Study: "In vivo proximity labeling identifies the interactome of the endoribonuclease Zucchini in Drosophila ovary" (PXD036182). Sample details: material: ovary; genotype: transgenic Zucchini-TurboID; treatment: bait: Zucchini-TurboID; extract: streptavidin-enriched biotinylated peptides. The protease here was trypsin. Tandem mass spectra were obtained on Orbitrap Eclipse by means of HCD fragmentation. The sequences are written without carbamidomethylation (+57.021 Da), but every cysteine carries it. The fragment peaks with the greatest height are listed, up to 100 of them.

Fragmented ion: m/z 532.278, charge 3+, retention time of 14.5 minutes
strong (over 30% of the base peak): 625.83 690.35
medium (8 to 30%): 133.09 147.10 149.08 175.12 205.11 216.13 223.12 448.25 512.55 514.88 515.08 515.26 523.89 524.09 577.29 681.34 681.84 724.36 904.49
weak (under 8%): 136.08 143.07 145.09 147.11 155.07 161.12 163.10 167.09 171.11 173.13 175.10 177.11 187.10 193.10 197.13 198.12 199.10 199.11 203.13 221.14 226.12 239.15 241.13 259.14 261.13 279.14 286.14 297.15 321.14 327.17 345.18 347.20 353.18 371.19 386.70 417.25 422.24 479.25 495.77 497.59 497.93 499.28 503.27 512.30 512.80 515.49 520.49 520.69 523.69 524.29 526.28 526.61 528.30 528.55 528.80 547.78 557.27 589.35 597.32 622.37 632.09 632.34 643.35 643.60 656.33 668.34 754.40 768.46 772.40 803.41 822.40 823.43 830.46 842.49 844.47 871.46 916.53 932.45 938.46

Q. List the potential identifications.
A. SKEGVRDVFETATR, probability 99%

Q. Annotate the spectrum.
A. 690.35 -> y12++, 625.83 -> y11++, 448.25 -> y4, 681.84 -> y12-H2O++ M+1, 681.34 -> y12-H2O++, 577.29 -> y5, 175.12 -> y1, 216.13 -> b2, 724.36 -> y6, 823.43 -> y7, 503.27 -> y13+++, 345.18 -> b3, 938.46 -> y8, 526.61 -> precursor-NH3+++, 597.32 -> y10++, 347.20 -> y3, 198.12 -> b2-H2O, 547.78 -> y9++, 286.14 -> int. EGV, 199.11 -> b2-NH3, 259.14 -> y2-NH3, 526.28 -> precursor-H2O+++, 754.40 -> y13++, 327.17 -> b3-H2O, 386.70 -> b7++, 772.40 -> b7, 871.46 -> b8